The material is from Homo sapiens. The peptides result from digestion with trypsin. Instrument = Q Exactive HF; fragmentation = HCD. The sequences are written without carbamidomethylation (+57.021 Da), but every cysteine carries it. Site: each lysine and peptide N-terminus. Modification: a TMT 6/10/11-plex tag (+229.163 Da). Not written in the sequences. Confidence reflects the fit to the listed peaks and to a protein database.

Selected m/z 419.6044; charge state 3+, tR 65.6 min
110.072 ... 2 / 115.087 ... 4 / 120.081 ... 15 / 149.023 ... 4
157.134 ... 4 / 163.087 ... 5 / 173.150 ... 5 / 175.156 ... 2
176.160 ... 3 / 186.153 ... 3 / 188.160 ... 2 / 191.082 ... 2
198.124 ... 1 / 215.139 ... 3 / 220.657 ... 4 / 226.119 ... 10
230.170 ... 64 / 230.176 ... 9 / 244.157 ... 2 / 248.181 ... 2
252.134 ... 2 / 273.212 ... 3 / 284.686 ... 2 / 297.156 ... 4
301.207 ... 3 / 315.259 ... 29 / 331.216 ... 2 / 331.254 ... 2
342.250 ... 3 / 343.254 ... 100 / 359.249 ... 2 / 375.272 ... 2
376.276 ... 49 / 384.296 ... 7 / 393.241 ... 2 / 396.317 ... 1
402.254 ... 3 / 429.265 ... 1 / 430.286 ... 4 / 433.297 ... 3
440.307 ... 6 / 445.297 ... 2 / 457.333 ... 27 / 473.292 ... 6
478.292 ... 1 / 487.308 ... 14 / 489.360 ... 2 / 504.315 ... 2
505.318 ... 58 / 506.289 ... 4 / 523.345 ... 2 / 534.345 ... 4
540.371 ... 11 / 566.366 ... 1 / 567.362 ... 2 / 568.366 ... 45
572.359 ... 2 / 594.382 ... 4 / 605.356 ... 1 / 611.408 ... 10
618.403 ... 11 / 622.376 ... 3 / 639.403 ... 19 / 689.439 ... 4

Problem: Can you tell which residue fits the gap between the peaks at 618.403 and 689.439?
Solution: Spacing 71.036 -> alanine (A), residue mass 71.037.

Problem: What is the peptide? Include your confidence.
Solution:
* IPQALEK (0.99)

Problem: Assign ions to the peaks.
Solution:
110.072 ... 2 n/a / 115.087 ... 4 n/a / 120.081 ... 15 n/a / 149.023 ... 4 n/a
157.134 ... 4 n/a / 163.087 ... 5 n/a / 173.150 ... 5 n/a / 175.156 ... 2 n/a
176.160 ... 3 n/a / 186.153 ... 3 n/a / 188.160 ... 2 n/a / 191.082 ... 2 n/a
198.124 ... 1 internal PQ-CO / 215.139 ... 3 n/a / 220.657 ... 4 n/a / 226.119 ... 10 internal PQ
230.170 ... 64 intact tag / 230.176 ... 9 n/a / 244.157 ... 2 y2-H2O^2 / 248.181 ... 2 n/a
252.134 ... 2 n/a / 273.212 ... 3 n/a / 284.686 ... 2 n/a / 297.156 ... 4 internal PQA
301.207 ... 3 n/a / 315.259 ... 29 a1 / 331.216 ... 2 n/a / 331.254 ... 2 n/a
342.250 ... 3 n/a / 343.254 ... 100 b1 / 359.249 ... 2 y1-NH3 / 375.272 ... 2 n/a
376.276 ... 49 y1 / 384.296 ... 7 n/a / 393.241 ... 2 n/a / 396.317 ... 1 n/a
402.254 ... 3 n/a / 429.265 ... 1 n/a / 430.286 ... 4 n/a / 433.297 ... 3 n/a
440.307 ... 6 b2 / 445.297 ... 2 n/a / 457.333 ... 27 n/a / 473.292 ... 6 n/a
478.292 ... 1 n/a / 487.308 ... 14 y2-H2O / 489.360 ... 2 n/a / 504.315 ... 2 n/a
505.318 ... 58 y2 / 506.289 ... 4 n/a / 523.345 ... 2 n/a / 534.345 ... 4 n/a
540.371 ... 11 a3 / 566.366 ... 1 n/a / 567.362 ... 2 n/a / 568.366 ... 45 b3
572.359 ... 2 n/a / 594.382 ... 4 n/a / 605.356 ... 1 n/a / 611.408 ... 10 a4
618.403 ... 11 y3 / 622.376 ... 3 b4-NH3 / 639.403 ... 19 b4 / 689.439 ... 4 y4

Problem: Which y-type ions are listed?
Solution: y1, y2, y3 and y4.